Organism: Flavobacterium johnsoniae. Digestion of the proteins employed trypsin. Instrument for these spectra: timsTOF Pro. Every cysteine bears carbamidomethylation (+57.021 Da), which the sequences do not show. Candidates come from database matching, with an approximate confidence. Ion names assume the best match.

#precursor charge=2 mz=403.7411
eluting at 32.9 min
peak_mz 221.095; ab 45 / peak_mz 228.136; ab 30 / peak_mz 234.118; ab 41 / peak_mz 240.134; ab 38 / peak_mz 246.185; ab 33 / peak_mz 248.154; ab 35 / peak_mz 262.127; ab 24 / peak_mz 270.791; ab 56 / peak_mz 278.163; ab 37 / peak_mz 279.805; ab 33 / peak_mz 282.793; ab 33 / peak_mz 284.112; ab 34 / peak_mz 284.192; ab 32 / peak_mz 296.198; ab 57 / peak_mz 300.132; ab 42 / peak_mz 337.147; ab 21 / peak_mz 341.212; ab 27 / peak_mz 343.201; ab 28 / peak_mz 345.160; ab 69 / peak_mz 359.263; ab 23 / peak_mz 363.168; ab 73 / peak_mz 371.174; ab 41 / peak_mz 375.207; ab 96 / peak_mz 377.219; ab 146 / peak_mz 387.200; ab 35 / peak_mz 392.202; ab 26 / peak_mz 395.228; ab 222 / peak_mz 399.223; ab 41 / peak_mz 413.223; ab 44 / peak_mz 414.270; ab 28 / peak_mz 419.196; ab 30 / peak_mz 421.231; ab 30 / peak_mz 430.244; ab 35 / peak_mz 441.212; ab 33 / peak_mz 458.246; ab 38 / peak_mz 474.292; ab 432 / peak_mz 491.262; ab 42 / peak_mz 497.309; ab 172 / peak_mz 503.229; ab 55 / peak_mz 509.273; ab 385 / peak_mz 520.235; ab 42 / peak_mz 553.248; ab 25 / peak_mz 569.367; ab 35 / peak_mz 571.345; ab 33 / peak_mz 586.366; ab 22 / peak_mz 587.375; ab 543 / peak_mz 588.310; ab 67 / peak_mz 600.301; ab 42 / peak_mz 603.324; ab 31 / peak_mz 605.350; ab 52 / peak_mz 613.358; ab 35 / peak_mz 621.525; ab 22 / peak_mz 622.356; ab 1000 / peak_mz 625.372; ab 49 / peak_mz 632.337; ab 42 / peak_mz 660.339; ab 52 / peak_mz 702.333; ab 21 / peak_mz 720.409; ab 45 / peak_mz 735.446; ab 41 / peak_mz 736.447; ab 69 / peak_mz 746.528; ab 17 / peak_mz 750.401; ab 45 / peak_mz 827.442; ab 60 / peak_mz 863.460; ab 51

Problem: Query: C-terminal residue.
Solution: That is lysine (K).

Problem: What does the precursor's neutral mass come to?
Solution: Take the m/z, subtract 1.00728, multiply what remains by 2, and you get 805.468 Da.

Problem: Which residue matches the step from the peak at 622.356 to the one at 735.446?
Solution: Delta = 113.090; match: leucine or isoleucine (L/I) (residue mass 113.084).

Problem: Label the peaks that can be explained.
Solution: y3 = 395.228, y4 = 509.273, y5 = 622.356, y6 = 735.446, y3-H2O = 377.219, y4-H2O = 491.262, internal NFT = 363.168

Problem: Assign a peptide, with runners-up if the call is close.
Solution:
1. ALLNFTK (confidence 95%)

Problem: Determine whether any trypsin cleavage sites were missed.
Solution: Missed cleavages: none.

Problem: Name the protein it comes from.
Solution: Efflux transporter, RND family, MFP subunit (Fjoh_4132, A5FCD4), residues 219 to 225.

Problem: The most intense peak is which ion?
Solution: m/z 622.356 is due to y5, that is, the last 5 residues (LNFTK), charge 1+.